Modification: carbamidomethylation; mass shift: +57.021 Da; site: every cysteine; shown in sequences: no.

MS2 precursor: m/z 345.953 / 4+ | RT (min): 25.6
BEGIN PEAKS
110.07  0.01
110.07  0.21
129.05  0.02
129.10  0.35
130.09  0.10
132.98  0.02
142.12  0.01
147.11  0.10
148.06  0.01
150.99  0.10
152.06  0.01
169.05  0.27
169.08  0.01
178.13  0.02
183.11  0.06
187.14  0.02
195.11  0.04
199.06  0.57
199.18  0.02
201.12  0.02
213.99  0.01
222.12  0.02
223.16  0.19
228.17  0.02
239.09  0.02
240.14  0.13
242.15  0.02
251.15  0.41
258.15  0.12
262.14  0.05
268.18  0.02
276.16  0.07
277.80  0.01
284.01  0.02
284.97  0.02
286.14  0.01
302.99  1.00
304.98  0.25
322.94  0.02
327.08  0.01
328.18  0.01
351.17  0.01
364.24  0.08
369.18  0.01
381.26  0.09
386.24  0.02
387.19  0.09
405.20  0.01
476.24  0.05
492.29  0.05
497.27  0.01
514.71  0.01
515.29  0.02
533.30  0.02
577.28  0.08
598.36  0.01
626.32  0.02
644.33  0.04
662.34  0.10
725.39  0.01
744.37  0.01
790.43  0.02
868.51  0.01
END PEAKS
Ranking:
  HLLQVKEKEEK [99%]
Molecular formula: C61H105N17O19 | Matched intensity: 38% | Bonds covered: 9 of 10 | Observed mass: 1379.783 Da
Peak labels: 147.11 is y1, 276.16 is y2, 405.20 is y3, 533.30 is y4, 662.34 is y5, 790.43 is y6, 251.15 is b2, 364.24 is b3, 492.29 is b4, 129.10 is y1-H2O, 130.09 is y1-NH3, 258.15 is y2-H2O, 387.19 is y3-H2O, 515.29 is y4-H2O, 644.33 is y5-H2O, 223.16 is a2, 386.24 is KEK internal, 110.07 is H immonium

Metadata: The sample was obtained from Homo sapiens. Cleaved with trypsin. Fragmentation method: HCD.